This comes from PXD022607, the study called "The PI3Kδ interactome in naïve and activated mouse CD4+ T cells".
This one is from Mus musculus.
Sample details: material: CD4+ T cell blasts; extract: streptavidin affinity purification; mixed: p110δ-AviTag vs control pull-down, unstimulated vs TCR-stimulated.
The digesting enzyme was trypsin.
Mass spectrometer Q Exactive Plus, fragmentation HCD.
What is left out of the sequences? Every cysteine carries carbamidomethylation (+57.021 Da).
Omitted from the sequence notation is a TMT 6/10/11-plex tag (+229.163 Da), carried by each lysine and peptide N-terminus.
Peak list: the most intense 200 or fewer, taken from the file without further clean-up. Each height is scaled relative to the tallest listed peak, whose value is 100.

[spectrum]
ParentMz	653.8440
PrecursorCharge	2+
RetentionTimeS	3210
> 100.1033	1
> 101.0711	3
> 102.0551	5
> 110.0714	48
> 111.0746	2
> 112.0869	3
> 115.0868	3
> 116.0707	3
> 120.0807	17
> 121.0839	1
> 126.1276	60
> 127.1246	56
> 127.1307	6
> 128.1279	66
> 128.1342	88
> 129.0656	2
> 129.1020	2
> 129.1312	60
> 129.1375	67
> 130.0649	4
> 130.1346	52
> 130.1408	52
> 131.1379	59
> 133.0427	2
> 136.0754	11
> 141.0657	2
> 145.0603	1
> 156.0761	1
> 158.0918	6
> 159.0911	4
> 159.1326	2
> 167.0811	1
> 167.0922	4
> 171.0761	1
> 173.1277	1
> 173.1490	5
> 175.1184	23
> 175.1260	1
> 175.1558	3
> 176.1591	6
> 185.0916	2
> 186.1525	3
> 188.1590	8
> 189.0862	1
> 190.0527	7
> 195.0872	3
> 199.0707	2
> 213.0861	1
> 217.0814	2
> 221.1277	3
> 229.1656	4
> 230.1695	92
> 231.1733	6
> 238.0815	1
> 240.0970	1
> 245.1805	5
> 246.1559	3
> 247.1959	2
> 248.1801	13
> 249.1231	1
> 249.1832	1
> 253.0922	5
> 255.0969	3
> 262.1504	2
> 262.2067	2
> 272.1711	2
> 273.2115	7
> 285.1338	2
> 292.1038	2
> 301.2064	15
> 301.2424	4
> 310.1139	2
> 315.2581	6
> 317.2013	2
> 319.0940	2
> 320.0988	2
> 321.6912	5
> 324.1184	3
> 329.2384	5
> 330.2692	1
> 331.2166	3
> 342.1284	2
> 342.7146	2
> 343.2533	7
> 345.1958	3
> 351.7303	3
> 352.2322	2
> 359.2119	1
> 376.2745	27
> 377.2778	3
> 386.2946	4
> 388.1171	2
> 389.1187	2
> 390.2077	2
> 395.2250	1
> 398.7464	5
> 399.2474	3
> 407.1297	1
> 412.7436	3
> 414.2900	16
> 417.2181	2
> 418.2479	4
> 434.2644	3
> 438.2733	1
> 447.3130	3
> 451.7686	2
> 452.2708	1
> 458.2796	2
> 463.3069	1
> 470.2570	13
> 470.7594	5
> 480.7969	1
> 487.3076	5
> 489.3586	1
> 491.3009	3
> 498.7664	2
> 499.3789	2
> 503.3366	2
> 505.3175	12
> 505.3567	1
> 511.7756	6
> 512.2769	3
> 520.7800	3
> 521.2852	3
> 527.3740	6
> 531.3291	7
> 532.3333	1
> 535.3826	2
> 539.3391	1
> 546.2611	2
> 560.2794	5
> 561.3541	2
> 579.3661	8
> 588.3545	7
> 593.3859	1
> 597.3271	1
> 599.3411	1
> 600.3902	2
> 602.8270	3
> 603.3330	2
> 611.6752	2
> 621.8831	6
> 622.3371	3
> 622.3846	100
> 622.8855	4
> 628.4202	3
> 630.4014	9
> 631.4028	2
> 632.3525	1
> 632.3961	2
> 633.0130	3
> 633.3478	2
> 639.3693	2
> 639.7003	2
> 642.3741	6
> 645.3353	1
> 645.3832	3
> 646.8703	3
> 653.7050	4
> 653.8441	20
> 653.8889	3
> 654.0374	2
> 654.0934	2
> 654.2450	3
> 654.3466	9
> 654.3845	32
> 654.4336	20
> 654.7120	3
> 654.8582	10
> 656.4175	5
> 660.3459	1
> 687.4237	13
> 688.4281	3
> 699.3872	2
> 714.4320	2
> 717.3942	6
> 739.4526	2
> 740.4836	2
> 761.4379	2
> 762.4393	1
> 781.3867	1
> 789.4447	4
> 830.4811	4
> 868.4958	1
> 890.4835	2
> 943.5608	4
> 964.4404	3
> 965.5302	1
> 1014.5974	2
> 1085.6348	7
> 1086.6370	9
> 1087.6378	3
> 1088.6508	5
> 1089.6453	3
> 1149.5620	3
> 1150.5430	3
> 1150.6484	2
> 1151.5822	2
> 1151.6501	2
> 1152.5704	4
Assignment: LAFAEEQNR (prob. 90%)
Modifications: only the fixed ones
Elemental formula: C54[13C]4H92N15[15N]O18
Share of listed intensity explained: 50%
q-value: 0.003
Peak annotations: 101.0711 [imm(Q)], 102.0551 [imm(E)], 112.0869 [imm(R-NH3)], 120.0807 [imm(F)], 121.0839 [imm(F) isotope], 126.1276 [reporter], 127.1246 [reporter], 127.1307 [reporter], 128.1279 [reporter], 128.1342 [reporter], 129.1312 [reporter], 129.1375 [reporter], 130.1346 [reporter], 130.1408 [reporter], 131.1379 [reporter], 158.0918 [y1-NH3], 175.1184 [y1], 230.1695 [cleaved tag], 231.1733 [cleaved tag isotope], 315.2581 [a1], 343.2533 [b1], 386.2946 [a2], 414.2900 [b2], 417.2181 [y3], 546.2611 [y4], 561.3541 [b3], 632.3961 [b4], 645.3353 [precursor-NH3^2+], 761.4379 [b5], 762.4393 [b5 isotope], 890.4835 [b6], 964.4404 [y8]